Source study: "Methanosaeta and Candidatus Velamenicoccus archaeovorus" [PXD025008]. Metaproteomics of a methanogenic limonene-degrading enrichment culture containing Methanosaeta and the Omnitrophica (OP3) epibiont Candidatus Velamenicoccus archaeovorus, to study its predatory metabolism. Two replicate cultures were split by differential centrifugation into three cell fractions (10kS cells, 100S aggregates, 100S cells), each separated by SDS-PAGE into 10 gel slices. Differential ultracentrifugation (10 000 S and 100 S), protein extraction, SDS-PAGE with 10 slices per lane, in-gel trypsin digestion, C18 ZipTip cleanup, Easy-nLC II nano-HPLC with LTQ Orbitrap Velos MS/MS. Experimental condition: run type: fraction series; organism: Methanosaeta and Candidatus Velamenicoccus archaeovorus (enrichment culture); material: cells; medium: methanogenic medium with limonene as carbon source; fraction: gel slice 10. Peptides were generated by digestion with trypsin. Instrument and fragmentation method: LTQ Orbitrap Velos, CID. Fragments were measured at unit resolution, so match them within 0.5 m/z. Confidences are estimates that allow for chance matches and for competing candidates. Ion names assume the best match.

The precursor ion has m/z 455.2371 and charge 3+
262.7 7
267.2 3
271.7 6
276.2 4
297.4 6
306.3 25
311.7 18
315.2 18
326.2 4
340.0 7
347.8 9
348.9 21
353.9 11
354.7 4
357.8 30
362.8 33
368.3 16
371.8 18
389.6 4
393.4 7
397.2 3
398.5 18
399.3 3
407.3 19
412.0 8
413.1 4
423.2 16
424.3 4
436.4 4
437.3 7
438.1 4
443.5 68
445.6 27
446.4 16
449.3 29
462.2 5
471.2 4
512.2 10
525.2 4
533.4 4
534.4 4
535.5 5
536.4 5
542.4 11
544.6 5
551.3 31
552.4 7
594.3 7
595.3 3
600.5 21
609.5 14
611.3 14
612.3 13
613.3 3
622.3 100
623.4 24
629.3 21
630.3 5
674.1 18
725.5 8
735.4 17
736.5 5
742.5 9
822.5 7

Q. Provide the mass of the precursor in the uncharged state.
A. The calculation (m/z − 1.00728) × 3 returns 1362.689 Da.

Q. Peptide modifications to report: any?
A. No reportable modification.

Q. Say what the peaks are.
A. 267.2: b_2-H2O; 276.2: y_2; 306.3: b_5-H2O(2+); 311.7: y_5(2+); 315.2: b_5(2+); 362.8: b_6-H2O(2+); 368.3: y_6(2+); 371.8: b_6(2+); 407.3: b_7(2+); 412.0: y_7(2+); 423.2: y_3; 424.3: y_3 M+1; 449.3: precursor-H2O(3+); 525.2: b_4-NH3; 542.4: b_4; 551.3: y_4; 552.4: y_4 M+1; 600.5: b_10-H2O(2+); 609.5: b_10(2+) or y_10-H2O(2+); 611.3: b_5-H2O; 622.3: y_5; 623.4: y_5 M+1; 629.3: b_5; 630.3: b_5 M+1; 735.4: y_6; 736.5: y_6 M+1; 742.5: b_6; 822.5: y_7

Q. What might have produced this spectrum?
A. QRQESIAQFEK (near certain, 99%)